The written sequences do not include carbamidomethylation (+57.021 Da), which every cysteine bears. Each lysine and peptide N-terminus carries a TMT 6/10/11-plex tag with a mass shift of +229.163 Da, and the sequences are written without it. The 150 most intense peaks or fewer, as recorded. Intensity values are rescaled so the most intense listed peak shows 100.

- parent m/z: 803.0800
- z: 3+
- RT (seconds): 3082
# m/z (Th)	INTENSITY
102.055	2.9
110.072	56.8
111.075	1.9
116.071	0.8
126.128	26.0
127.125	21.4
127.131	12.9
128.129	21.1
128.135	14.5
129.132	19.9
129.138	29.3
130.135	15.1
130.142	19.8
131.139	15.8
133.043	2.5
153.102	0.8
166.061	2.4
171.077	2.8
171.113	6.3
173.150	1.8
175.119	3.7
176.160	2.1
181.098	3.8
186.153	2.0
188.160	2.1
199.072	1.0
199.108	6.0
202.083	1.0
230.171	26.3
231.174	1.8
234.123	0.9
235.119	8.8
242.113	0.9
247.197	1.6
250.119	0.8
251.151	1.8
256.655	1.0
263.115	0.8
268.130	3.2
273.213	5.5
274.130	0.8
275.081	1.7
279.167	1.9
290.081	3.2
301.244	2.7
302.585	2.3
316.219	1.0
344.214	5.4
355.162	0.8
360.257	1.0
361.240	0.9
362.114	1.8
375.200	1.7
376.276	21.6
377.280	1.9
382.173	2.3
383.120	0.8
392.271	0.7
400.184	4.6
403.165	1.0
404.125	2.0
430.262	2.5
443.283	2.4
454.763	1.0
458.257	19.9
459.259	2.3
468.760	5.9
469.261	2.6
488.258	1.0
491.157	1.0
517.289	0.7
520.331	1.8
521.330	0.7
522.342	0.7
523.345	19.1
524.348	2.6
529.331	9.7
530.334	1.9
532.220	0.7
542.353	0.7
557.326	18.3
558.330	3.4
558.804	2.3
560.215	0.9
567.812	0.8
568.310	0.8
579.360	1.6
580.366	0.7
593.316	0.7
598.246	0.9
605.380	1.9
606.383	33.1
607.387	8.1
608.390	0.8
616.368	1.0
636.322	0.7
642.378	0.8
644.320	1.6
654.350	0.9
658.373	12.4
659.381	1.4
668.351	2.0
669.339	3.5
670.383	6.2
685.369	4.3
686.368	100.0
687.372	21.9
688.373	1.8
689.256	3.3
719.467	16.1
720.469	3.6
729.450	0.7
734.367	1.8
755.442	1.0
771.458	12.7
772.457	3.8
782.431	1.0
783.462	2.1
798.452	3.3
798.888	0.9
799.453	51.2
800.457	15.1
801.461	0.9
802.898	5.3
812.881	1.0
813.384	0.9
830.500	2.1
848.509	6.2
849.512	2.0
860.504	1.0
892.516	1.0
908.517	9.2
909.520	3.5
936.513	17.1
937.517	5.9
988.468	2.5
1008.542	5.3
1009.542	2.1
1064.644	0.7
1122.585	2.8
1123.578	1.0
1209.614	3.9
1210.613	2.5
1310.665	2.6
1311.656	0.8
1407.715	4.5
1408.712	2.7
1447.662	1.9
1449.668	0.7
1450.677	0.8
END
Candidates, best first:
1. NNVEIHPTSNCEIM[+15.9949]FK, 99%
PTMs: oxidation on M14 | Calculated mass: 2406.2077 Da | Bond coverage: 13 of 15 | From protein: Titin (Ttn, A2ASS6) | Organism: Mus musculus | Observed mass: 2406.218 Da
Identified fragments: 376.276 -> y1; 523.345 -> y2; 670.383 -> y3; 783.462 -> y4; 344.214 -> b1; 458.257 -> b2; 557.326 -> b3; 686.368 -> b4; 799.453 -> b5; 936.513 -> b6; 468.760 -> b6^2+; 517.289 -> b7^2+; 567.812 -> b8^2+; 668.351 -> b10^2+; 812.881 -> b12^2+; 606.383 -> y3-CH4SO; 719.467 -> y4-CH4SO; 848.509 -> y5-CH4SO; 1008.542 -> y6-CH4SO; 1122.585 -> y7-CH4SO; 1209.614 -> y8-CH4SO; 1310.665 -> y9-CH4SO; 1407.715 -> y10-CH4SO; 669.339 -> b4-NH3; 782.431 -> b5-NH3; 558.804 -> b8-H2O^2+; 316.219 -> a1; 430.262 -> a2; 529.331 -> a3; 658.373 -> a4; 771.458 -> a5; 908.517 -> a6; 171.113 -> PT-CO internal; 181.098 -> PT-H2O internal; 199.108 -> PT internal; 202.083 -> SN internal; 235.119 -> HP internal; 251.151 -> IH internal; 275.081 -> NC internal; 290.081 -> CE internal; 362.114 -> SNC internal; 400.184 -> PTSN internal; 403.165 -> CEI internal; 404.125 -> NCE internal; 491.157 -> SNCE internal; 560.215 -> PTSNC internal; 689.256 -> PTSNCE internal; 102.055 -> imm. E; 110.072 -> imm. H; 133.043 -> imm. C(cam); 230.171 -> tag ion; 126.128 -> tag reporter; 127.125 -> tag reporter; 127.131 -> tag reporter; 128.129 -> tag reporter; 128.135 -> tag reporter; 129.132 -> tag reporter; 129.138 -> tag reporter; 130.135 -> tag reporter; 130.142 -> tag reporter; 131.139 -> tag reporter; 111.075 -> imm. H 13C; 231.174 -> tag ion 13C; 377.280 -> y1 13C; 459.259 -> b2 13C; 469.261 -> b6^2+ 13C; 524.348 -> y2 13C; 530.334 -> a3 13C; 558.330 -> b3 13C; 568.310 -> b8^2+ 13C; 607.387 -> y3-CH4SO 13C; 608.390 -> y3-CH4SO 13C2; 659.381 -> a4 13C; 687.372 -> b4 13C; 688.373 -> b4 13C2; 720.469 -> y4-CH4SO 13C; 772.457 -> a5 13C; 800.457 -> b5 13C; 801.461 -> b5 13C2; 813.384 -> b12^2+ 13C; 849.512 -> y5-CH4SO 13C; 909.520 -> a6 13C; 937.517 -> b6 13C; 1009.542 -> y6-CH4SO 13C; 1210.613 -> y8-CH4SO 13C; 1408.712 -> y10-CH4SO 13C

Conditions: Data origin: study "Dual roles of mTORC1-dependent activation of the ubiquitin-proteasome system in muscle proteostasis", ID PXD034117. The origin of the sample is Mus musculus. Sample conditions: material: skeletal muscle. enzyme=trypsin. Data were collected on Q Exactive HF.